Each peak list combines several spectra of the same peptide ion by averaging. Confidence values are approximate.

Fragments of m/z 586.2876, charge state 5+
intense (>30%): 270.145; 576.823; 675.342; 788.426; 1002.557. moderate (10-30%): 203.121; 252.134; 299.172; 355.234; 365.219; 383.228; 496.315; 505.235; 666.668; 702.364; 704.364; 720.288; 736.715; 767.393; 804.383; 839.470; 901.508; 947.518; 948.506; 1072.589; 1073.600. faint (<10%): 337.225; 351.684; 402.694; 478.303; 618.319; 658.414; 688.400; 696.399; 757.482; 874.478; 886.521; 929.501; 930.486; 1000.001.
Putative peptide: MVGTTDDPIDSLEHHAEIAKDGSFTIK
Probability: 60%
Peak identities: a2 at 203.121; y8^3 at 299.172; y18^3 at 666.668; y19^3 at 704.364; b7 at 720.288; y20^3 at 736.715; y7 at 767.393

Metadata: The sample is from Escherichia coli. How were the ions fragmented? By HCD.